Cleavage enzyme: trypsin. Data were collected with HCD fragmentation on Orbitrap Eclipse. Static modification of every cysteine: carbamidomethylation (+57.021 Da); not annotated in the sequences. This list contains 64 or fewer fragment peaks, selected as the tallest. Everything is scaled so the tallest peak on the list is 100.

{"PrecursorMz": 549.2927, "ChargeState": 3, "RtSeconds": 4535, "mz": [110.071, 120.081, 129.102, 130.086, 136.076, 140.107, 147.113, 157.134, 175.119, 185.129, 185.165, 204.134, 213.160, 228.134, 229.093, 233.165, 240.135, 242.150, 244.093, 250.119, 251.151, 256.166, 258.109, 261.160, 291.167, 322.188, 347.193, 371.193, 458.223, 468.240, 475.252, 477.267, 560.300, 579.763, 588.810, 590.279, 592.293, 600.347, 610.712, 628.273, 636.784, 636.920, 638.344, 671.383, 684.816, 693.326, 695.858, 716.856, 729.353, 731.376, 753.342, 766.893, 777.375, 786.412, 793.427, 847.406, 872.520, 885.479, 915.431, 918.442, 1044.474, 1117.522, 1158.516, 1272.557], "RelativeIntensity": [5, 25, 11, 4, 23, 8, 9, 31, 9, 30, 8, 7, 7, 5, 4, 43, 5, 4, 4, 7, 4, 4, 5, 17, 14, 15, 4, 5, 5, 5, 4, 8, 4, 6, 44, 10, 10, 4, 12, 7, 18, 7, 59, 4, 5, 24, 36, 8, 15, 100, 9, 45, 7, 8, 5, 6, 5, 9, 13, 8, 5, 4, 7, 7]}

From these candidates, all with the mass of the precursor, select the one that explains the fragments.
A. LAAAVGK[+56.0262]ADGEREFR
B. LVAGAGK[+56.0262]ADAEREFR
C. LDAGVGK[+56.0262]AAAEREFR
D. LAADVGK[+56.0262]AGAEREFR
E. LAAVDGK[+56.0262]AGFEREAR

Best fit: D

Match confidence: probable, 90%
Fragment assignments:
175.119 → y1
322.188 → y2
468.240 → y8^2
560.300 → y9^2
588.810 → y10^2
638.344 → y11^2
695.858 → y12^2
731.376 → y13^2
766.893 → y14^2
185.129 → b2
256.166 → b3
371.193 → b4
847.406 → y7-NH3
918.442 → y8-NH3
157.134 → a2
242.150 → int GK[+56.0262]
258.109 → int AAD
120.081 → immonium F